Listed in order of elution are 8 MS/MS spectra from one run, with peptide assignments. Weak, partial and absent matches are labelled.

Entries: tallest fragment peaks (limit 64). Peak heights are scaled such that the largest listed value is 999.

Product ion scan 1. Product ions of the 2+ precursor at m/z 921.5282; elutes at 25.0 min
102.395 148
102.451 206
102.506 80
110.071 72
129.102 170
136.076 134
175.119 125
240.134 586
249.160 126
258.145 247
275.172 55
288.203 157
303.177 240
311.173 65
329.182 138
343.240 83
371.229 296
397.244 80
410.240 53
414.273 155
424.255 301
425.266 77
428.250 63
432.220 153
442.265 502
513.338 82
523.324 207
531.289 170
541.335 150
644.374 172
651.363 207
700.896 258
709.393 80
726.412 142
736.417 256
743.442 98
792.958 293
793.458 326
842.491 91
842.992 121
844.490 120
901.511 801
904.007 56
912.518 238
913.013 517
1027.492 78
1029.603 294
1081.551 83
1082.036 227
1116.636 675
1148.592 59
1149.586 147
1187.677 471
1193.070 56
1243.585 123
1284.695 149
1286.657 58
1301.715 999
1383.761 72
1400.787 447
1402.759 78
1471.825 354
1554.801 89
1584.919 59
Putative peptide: GTVLAVNASKGTVIVEGAR (almost certain, 99%)
Calculated monoisotopic mass: 1841.0371 Da
Precursor error: +2.6 ppm
Matched intensity: 79%
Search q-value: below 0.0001
Annotation:
102.395 148 n/a
102.451 206 n/a
102.506 80 n/a
110.071 72 n/a
129.102 170 n/a
136.076 134 n/a
175.119 125 y1+
240.134 586 b3-H2O+
249.160 126 n/a
258.145 247 b3+
275.172 55 n/a
288.203 157 n/a
303.177 240 y3+
311.173 65 n/a
329.182 138 n/a
343.240 83 n/a
371.229 296 b4+
397.244 80 n/a
410.240 53 n/a
414.273 155 a5+
424.255 301 b5-H2O+
425.266 77 n/a
428.250 63 n/a
432.220 153 y4+
442.265 502 b5+
513.338 82 a6+
523.324 207 b6-H2O+
531.289 170 y5+
541.335 150 b6+
644.374 172 y6+
651.363 207 y13++
700.896 258 y14++
709.393 80 b8-NH3+
726.412 142 b8+
736.417 256 y15++
743.442 98 y7+
792.958 293 y16++
793.458 326 y16++ 13C
842.491 91 y17++
842.992 121 y17++ 13C
844.490 120 y8+
901.511 801 y9+
904.007 56 n/a
912.518 238 p-H2O++
913.013 517 p-NH3++
1027.492 78 n/a
1029.603 294 y10+
1081.551 83 n/a
1082.036 227 n/a
1116.636 675 y11+
1148.592 59 n/a
1149.586 147 n/a
1187.677 471 y12+
1193.070 56 n/a
1243.585 123 n/a
1284.695 149 y13-NH3+
1286.657 58 n/a
1301.715 999 y13+
1383.761 72 y14-NH3+
1400.787 447 y14+
1402.759 78 n/a
1471.825 354 y15+
1554.801 89 n/a
1584.919 59 y16+

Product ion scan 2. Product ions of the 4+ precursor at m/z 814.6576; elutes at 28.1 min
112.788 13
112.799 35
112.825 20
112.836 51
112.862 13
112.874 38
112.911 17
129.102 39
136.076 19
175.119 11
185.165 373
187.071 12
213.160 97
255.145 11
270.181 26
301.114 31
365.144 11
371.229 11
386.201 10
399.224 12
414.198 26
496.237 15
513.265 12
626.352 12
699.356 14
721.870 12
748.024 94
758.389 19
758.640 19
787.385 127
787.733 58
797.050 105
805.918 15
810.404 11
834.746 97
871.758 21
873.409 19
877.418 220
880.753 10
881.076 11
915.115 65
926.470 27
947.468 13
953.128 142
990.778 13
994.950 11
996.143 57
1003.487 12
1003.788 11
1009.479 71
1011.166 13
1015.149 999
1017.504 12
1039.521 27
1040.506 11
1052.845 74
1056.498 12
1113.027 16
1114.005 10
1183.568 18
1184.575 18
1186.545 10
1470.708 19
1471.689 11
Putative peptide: VIGENIQLFPRGGEGDMGGAPRQQYQNAPR (highly likely, 90%)
Calculated monoisotopic mass: 3254.6003 Da
Precursor error: +0.3 ppm
Matched intensity: 80%
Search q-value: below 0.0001
Annotation:
112.788 13 n/a
112.799 35 n/a
112.825 20 n/a
112.836 51 n/a
112.862 13 n/a
112.874 38 n/a
112.911 17 n/a
129.102 39 n/a
136.076 19 imm. Y
175.119 11 y1+
185.165 373 a2+
187.071 12 internal GE
213.160 97 b2+
255.145 11 y2-NH3+
270.181 26 b3+
301.114 31 internal GEN
365.144 11 n/a
371.229 11 a4+
386.201 10 n/a
399.224 12 b4+
414.198 26 internal IGEN
496.237 15 b5-NH3+
513.265 12 b5+
626.352 12 b6+
699.356 14 n/a
721.870 12 y13++
748.024 94 y21+++
758.389 19 n/a
758.640 19 n/a
787.385 127 y14++
787.733 58 n/a
797.050 105 y22+++
805.918 15 n/a
810.404 11 p-NH3++++
834.746 97 y23+++
871.758 21 n/a
873.409 19 y16++
877.418 220 y24+++
880.753 10 n/a
881.076 11 n/a
915.115 65 y25+++
926.470 27 n/a
947.468 13 n/a
953.128 142 y26+++
990.778 13 n/a
994.950 11 y19++
996.143 57 y27+++
1003.487 12 n/a
1003.788 11 n/a
1009.479 71 n/a
1011.166 13 n/a
1015.149 999 y28+++
1017.504 12 n/a
1039.521 27 b21-H2O++
1040.506 11 n/a
1052.845 74 y29+++
1056.498 12 n/a
1113.027 16 y21-NH3++
1114.005 10 n/a
1183.568 18 n/a
1184.575 18 n/a
1186.545 10 y22-NH3++
1470.708 19 n/a
1471.689 11 n/a

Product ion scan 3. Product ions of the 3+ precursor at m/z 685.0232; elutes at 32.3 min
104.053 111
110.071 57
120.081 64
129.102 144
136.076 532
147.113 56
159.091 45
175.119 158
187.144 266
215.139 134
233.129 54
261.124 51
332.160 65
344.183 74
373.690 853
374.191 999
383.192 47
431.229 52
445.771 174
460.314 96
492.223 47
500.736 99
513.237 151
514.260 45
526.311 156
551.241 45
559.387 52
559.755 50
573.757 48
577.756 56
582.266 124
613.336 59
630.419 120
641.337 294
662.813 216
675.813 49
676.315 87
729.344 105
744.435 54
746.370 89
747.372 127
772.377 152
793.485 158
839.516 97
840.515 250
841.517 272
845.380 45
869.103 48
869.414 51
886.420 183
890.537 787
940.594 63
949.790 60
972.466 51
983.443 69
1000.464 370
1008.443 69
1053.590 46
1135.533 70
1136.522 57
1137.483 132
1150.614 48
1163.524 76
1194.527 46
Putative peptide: ARQAVDMNNYPYAVSLLK (almost certain, 99%)
Calculated monoisotopic mass: 2052.0462 Da
Precursor error: +0.7 ppm
Matched intensity: 49%
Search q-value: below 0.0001
Annotation:
104.053 111 imm. M
110.071 57 n/a
120.081 64 n/a
129.102 144 y1-H2O+
136.076 532 imm. Y
147.113 56 y1+
159.091 45 n/a
175.119 158 n/a
187.144 266 y3++
215.139 134 n/a
233.129 54 internal YP-CO
261.124 51 internal YP
332.160 65 internal PYA
344.183 74 n/a
373.690 853 n/a
374.191 999 n/a
383.192 47 n/a
431.229 52 internal PYAV
445.771 174 y8++
460.314 96 y4+
492.223 47 b9-NH3++
500.736 99 b9++
513.237 151 n/a
514.260 45 n/a
526.311 156 b5+
551.241 45 n/a
559.387 52 y5+
559.755 50 n/a
573.757 48 b10-NH3++
577.756 56 n/a
582.266 124 b10++
613.336 59 n/a
630.419 120 y6+
641.337 294 b6+
662.813 216 n/a
675.813 49 n/a
676.315 87 n/a
729.344 105 n/a
744.435 54 n/a
746.370 89 n/a
747.372 127 n/a
772.377 152 b7+
793.485 158 y7+
839.516 97 n/a
840.515 250 n/a
841.517 272 n/a
845.380 45 n/a
869.103 48 n/a
869.414 51 n/a
886.420 183 b8+
890.537 787 y8+
940.594 63 n/a
949.790 60 n/a
972.466 51 a9+
983.443 69 b9-NH3+
1000.464 370 b9+
1008.443 69 n/a
1053.590 46 y9+
1135.533 70 a10+
1136.522 57 n/a
1137.483 132 n/a
1150.614 48 y10-NH3+
1163.524 76 b10+
1194.527 46 n/a

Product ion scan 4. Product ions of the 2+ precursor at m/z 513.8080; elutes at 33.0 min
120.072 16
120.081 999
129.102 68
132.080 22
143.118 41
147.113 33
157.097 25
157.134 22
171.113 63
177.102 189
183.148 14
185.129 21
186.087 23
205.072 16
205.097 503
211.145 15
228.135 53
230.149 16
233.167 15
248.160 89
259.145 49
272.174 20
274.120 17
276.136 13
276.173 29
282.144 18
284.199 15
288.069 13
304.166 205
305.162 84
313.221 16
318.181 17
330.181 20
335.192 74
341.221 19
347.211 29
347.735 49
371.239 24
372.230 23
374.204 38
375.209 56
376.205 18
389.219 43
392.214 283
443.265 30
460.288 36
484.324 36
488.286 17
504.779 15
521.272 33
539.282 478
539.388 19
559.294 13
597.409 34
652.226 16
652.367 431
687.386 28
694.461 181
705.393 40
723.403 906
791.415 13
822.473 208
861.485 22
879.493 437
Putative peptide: AGGFPLIVPR (almost certain, 99%)
Calculated monoisotopic mass: 1025.6022 Da
Precursor error: -0.7 ppm
Matched intensity: 21%
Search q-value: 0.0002
Annotation:
120.072 16 n/a
120.081 999 imm. F
129.102 68 n/a
132.080 22 n/a
143.118 41 n/a
147.113 33 n/a
157.097 25 n/a
157.134 22 n/a
171.113 63 n/a
177.102 189 n/a
183.148 14 n/a
185.129 21 n/a
186.087 23 b3+
205.072 16 n/a
205.097 503 n/a
211.145 15 n/a
228.135 53 n/a
230.149 16 n/a
233.167 15 n/a
248.160 89 n/a
259.145 49 n/a
272.174 20 y2+
274.120 17 n/a
276.136 13 n/a
276.173 29 n/a
282.144 18 n/a
284.199 15 n/a
288.069 13 n/a
304.166 205 n/a
305.162 84 n/a
313.221 16 n/a
318.181 17 n/a
330.181 20 n/a
335.192 74 n/a
341.221 19 n/a
347.211 29 n/a
347.735 49 y6++
371.239 24 y3+
372.230 23 n/a
374.204 38 n/a
375.209 56 n/a
376.205 18 n/a
389.219 43 n/a
392.214 283 n/a
443.265 30 n/a
460.288 36 n/a
484.324 36 y4+
488.286 17 n/a
504.779 15 n/a
521.272 33 n/a
539.282 478 n/a
539.388 19 n/a
559.294 13 n/a
597.409 34 y5+
652.226 16 n/a
652.367 431 n/a
687.386 28 n/a
694.461 181 y6+
705.393 40 n/a
723.403 906 n/a
791.415 13 n/a
822.473 208 n/a
861.485 22 n/a
879.493 437 n/a
Another precursor seems to contribute: FGVALFGSTK/2 at m/z 513.79, with 147.113 (y1+) | 205.097 (b2+) | 248.160 (y2+) | 304.166 (b3+) | 335.192 (y3+) | 392.214 (y4+) | 488.286 (b5+) | 539.282 (y5+) | 652.367 (y6+) | 723.403 (y7+) | 822.473 (y8+) | 879.493 (y9+)

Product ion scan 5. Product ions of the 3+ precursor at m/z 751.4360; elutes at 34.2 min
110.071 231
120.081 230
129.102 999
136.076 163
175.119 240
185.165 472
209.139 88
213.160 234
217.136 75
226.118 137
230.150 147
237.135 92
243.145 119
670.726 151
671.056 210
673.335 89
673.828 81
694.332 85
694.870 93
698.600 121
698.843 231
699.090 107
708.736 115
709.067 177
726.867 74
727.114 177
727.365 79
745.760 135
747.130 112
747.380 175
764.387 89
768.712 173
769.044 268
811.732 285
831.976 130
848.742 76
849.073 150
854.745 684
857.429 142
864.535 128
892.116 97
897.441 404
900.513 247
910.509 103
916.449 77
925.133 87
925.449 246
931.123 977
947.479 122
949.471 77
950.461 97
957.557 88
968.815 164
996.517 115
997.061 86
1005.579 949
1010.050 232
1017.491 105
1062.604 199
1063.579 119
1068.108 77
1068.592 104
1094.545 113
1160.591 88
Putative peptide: KNPLHALRELTDTLAYKIR (highly likely, 90%)
Calculated monoisotopic mass: 2251.2801 Da
Precursor error: +2.7 ppm
Matched intensity: 28%
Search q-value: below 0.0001
Annotation:
110.071 231 imm. H
120.081 230 n/a
129.102 999 n/a
136.076 163 imm. Y
175.119 240 y1+
185.165 472 n/a
209.139 88 n/a
213.160 234 n/a
217.136 75 n/a
226.118 137 b2-NH3+
230.150 147 n/a
237.135 92 n/a
243.145 119 b2+
670.726 151 y17+++
671.056 210 y17+++ 13C
673.335 89 n/a
673.828 81 n/a
694.332 85 n/a
694.870 93 n/a
698.600 121 n/a
698.843 231 n/a
699.090 107 n/a
708.736 115 y18+++
709.067 177 y18+++ 13C
726.867 74 n/a
727.114 177 n/a
727.365 79 n/a
745.760 135 p-NH3+++
747.130 112 n/a
747.380 175 n/a
764.387 89 n/a
768.712 173 n/a
769.044 268 n/a
811.732 285 n/a
831.976 130 y14++
848.742 76 n/a
849.073 150 n/a
854.745 684 n/a
857.429 142 n/a
864.535 128 y7+
892.116 97 n/a
897.441 404 n/a
900.513 247 y15++
910.509 103 n/a
916.449 77 n/a
925.133 87 n/a
925.449 246 n/a
931.123 977 n/a
947.479 122 n/a
949.471 77 n/a
950.461 97 n/a
957.557 88 n/a
968.815 164 n/a
996.517 115 n/a
997.061 86 y17-NH3++
1005.579 949 y17++
1010.050 232 n/a
1017.491 105 n/a
1062.604 199 y18++
1063.579 119 y9-NH3+
1068.108 77 n/a
1068.592 104 n/a
1094.545 113 n/a
1160.591 88 n/a

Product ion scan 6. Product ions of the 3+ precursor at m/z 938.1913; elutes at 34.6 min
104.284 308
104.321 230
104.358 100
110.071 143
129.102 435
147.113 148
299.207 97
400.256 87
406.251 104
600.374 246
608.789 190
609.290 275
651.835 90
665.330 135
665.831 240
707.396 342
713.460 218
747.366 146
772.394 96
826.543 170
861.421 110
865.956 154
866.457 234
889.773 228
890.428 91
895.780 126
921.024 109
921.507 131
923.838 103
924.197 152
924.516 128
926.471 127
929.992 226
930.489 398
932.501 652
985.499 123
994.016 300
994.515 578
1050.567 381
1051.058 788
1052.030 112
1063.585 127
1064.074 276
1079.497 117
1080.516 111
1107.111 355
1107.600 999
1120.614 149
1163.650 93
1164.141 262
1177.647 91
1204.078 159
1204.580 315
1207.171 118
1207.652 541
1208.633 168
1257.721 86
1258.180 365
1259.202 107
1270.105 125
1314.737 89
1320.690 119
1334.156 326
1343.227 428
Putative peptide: KGLTSILLQQTTDTTGIIRPLGENSR (highly likely, 90%)
Calculated monoisotopic mass: 2811.5454 Da
Precursor error: +2.4 ppm
Matched intensity: 33%
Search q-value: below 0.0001
Annotation:
104.284 308 n/a
104.321 230 n/a
104.358 100 n/a
110.071 143 n/a
129.102 435 n/a
147.113 148 n/a
299.207 97 b3+
400.256 87 b4+
406.251 104 n/a
600.374 246 b6+
608.789 190 n/a
609.290 275 n/a
651.835 90 n/a
665.330 135 n/a
665.831 240 n/a
707.396 342 y13++
713.460 218 b7+
747.366 146 n/a
772.394 96 y7+
826.543 170 b8+
861.421 110 n/a
865.956 154 y16++
866.457 234 y16++ 13C
889.773 228 n/a
890.428 91 n/a
895.780 126 n/a
921.024 109 n/a
921.507 131 n/a
923.838 103 n/a
924.197 152 n/a
924.516 128 n/a
926.471 127 n/a
929.992 226 y17++
930.489 398 y17++ 13C
932.501 652 p-NH3+++
985.499 123 y18-NH3++
994.016 300 y18++
994.515 578 y18++ 13C
1050.567 381 y19++
1051.058 788 n/a
1052.030 112 n/a
1063.585 127 n/a
1064.074 276 n/a
1079.497 117 n/a
1080.516 111 n/a
1107.111 355 y20++
1107.600 999 n/a
1120.614 149 n/a
1163.650 93 y21++
1164.141 262 n/a
1177.647 91 n/a
1204.078 159 n/a
1204.580 315 n/a
1207.171 118 y22++
1207.652 541 n/a
1208.633 168 n/a
1257.721 86 n/a
1258.180 365 n/a
1259.202 107 n/a
1270.105 125 n/a
1314.737 89 n/a
1320.690 119 n/a
1334.156 326 n/a
1343.227 428 n/a

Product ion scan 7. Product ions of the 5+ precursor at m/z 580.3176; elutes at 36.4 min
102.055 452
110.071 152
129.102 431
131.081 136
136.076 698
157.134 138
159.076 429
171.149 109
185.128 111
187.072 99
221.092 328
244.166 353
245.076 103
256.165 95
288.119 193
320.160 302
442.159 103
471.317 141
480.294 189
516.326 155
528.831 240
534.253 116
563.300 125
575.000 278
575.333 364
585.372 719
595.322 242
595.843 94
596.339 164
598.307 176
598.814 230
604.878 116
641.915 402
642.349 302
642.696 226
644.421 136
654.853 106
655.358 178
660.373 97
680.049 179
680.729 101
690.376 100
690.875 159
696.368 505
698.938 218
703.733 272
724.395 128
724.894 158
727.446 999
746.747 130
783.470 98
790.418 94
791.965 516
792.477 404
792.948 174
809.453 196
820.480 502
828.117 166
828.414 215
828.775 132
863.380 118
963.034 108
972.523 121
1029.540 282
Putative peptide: ARAPFNLHVLAQEAALAALEDREHVR (about even, 60%)
Annotation:
102.055 452 imm. E
110.071 152 imm. H
129.102 431 n/a
131.081 136 n/a
136.076 698 n/a
157.134 138 n/a
159.076 429 n/a
171.149 109 n/a
185.128 111 n/a
187.072 99 n/a
221.092 328 n/a
244.166 353 n/a
245.076 103 n/a
256.165 95 n/a
288.119 193 n/a
320.160 302 n/a
442.159 103 n/a
471.317 141 n/a
480.294 189 n/a
516.326 155 n/a
528.831 240 n/a
534.253 116 n/a
563.300 125 n/a
575.000 278 n/a
575.333 364 n/a
585.372 719 n/a
595.322 242 n/a
595.843 94 b11++
596.339 164 n/a
598.307 176 y10++
598.814 230 y10++ 13C
604.878 116 n/a
641.915 402 n/a
642.349 302 n/a
642.696 226 n/a
644.421 136 n/a
654.853 106 y11++
655.358 178 n/a
660.373 97 n/a
680.049 179 n/a
680.729 101 n/a
690.376 100 y12++
690.875 159 y12++ 13C
696.368 505 n/a
698.938 218 n/a
703.733 272 n/a
724.395 128 b13++
724.894 158 b13++ 13C
727.446 999 n/a
746.747 130 n/a
783.470 98 n/a
790.418 94 y14++
791.965 516 n/a
792.477 404 n/a
792.948 174 n/a
809.453 196 n/a
820.480 502 n/a
828.117 166 n/a
828.414 215 n/a
828.775 132 n/a
863.380 118 n/a
963.034 108 n/a
972.523 121 n/a
1029.540 282 n/a

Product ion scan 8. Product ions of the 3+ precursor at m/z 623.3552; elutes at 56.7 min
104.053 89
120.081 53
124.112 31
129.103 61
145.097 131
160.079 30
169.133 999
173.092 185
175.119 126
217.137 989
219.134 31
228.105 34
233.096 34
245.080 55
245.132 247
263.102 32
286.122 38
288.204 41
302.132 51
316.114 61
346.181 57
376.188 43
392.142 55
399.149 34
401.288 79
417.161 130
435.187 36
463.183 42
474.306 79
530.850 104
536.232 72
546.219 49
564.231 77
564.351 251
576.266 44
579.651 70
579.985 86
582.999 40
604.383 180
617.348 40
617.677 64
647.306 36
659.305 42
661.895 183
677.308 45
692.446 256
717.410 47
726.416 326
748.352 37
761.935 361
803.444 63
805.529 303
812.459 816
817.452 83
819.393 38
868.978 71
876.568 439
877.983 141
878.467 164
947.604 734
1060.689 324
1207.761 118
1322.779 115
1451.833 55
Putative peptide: LMTAEDFLAALKYLLR (highly likely, 90%)
Calculated monoisotopic mass: 1867.0277 Da
Precursor error: +8.6 ppm
Matched intensity: 75%
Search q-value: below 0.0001
Annotation:
104.053 89 imm. M
120.081 53 imm. F
124.112 31 n/a
129.103 61 n/a
145.097 131 internal TA-CO
160.079 30 n/a
169.133 999 n/a
173.092 185 internal TA
175.119 126 y1+
217.137 989 a2+
219.134 31 n/a
228.105 34 n/a
233.096 34 internal MT
245.080 55 n/a
245.132 247 b2+
263.102 32 internal DF
286.122 38 n/a
288.204 41 y2+
302.132 51 n/a
316.114 61 internal AED
346.181 57 b3+
376.188 43 internal DFL
392.142 55 n/a
399.149 34 n/a
401.288 79 y3+
417.161 130 internal TAED
435.187 36 n/a
463.183 42 internal AEDF
474.306 79 y8++
530.850 104 y9++
536.232 72 n/a
546.219 49 n/a
564.231 77 n/a
564.351 251 y4+
576.266 44 n/a
579.651 70 n/a
579.985 86 n/a
582.999 40 n/a
604.383 180 y10++
617.348 40 p-H2O+++
617.677 64 p-NH3+++
647.306 36 n/a
659.305 42 n/a
661.895 183 y11++
677.308 45 n/a
692.446 256 y5+
717.410 47 y12-H2O++
726.416 326 y12++
748.352 37 n/a
761.935 361 y13++
803.444 63 n/a
805.529 303 y6+
812.459 816 y14++
817.452 83 n/a
819.393 38 n/a
868.978 71 y15-H2O++
876.568 439 y7+
877.983 141 y15++
878.467 164 n/a
947.604 734 y8+
1060.689 324 y9+
1207.761 118 y10+
1322.779 115 y11+
1451.833 55 y12+

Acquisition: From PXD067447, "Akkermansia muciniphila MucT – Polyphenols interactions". Species of origin: Akkermansia muciniphila ATCC BAA-835. Sample details: strain: MucT (ATCC BAA-835); material: cells; medium: basal medium; treatment: vehicle control; time: 21 h. Protein digestion was performed with trypsin. The instrument was Orbitrap Exploris 480, and the fragmentation method was HCD.